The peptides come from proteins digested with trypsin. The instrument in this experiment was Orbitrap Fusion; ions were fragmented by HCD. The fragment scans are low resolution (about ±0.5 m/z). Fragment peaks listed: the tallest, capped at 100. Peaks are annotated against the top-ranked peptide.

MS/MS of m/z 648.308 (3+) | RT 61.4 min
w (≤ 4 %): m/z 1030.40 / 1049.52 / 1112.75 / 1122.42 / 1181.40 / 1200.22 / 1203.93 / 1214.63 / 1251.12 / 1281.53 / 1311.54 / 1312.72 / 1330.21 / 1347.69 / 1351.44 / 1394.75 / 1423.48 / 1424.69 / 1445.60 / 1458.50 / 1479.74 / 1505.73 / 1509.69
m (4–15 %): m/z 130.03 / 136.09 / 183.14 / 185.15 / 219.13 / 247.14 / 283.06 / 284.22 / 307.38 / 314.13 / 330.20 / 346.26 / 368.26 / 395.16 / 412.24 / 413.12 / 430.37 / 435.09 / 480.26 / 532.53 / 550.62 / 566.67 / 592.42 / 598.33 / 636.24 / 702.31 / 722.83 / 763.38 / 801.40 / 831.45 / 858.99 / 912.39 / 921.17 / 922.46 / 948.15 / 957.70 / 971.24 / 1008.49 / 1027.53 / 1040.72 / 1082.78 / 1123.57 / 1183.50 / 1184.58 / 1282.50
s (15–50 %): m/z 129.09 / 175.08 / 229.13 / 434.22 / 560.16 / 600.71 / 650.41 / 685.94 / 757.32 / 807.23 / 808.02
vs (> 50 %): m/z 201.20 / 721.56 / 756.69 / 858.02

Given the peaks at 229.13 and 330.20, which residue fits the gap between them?
A residue mass of 101.05, that of threonine (T), matches the observed gap of 101.07.

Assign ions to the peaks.
858.02: y16++ | 721.56: y13++ | 201.20: a2 | 756.69: y14++ | 807.23: y15++ | 685.94: y12++ | 229.13: b2 | 434.22: y4 | 650.41: y11++ | 175.08: y1 | 600.71: y10++ | 136.09: immonium Y | 330.20: b3 | 413.12: b4-H2O | 971.24: y8 | 1183.50: y10-NH3 | 1509.69: b14 | 1394.75: b13

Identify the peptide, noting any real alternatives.
1) DLTTAAAVTQCYRDMGAR - 99%